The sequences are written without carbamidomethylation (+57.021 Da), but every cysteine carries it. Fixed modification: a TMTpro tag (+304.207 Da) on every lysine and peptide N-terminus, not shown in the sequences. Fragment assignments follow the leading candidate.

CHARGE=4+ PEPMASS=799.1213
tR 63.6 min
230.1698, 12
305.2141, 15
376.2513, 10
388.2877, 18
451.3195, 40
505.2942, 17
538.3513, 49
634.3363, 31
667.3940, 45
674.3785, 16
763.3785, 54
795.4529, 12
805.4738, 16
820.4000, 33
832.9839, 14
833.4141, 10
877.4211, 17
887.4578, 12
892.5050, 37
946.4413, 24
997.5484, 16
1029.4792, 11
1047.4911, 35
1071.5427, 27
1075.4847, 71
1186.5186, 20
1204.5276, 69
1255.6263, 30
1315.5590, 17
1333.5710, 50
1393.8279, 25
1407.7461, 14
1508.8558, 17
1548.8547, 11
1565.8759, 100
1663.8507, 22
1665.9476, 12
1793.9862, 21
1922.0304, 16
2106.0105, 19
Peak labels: 451.3195 y1 +K, 538.3513 y2 +S, 667.3940 y3 +E, 795.4529 y4 +Q, 892.5050 y5 +P, 1663.8507 y9, 376.2513 b1 +A, 505.2942 b2 +E, 634.3363 b3 +E, 763.3785 b4 +E, 820.4000 b5 +G, 877.4211 b6 +G, 1393.8279 y7-H3PO4, 1508.8558 y8-H3PO4, 1565.8759 y9-H3PO4, 832.9839 y10-H3PO4 2+, 1793.9862 y11-H3PO4, 946.4413 b7-H3PO4, 1075.4847 b8-H3PO4, 1204.5276 b9-H3PO4, 1333.5710 b10-H3PO4, 305.2141 whole tag
Candidate: AEEEGGS[Phospho]EEEVGDKS[Phospho]PQESK
ID confidence: very strong
Elemental formula: C108[13C]21H210N26[15N]6O56P2
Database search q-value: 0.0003
Stretches of unproven order: S7-V11, G12-S15

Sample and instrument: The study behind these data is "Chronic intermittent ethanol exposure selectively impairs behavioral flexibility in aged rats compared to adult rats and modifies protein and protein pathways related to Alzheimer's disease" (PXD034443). The sample under study is from Rattus norvegicus. Experimental condition: material: hippocampus; time: young adult (8 weeks old at start); extract: phosphopeptide enrichment; tmt mix: ethanol gavage and water gavage rats; fraction: 3. For digestion, trypsin was used. Spectra from Q Exactive HF.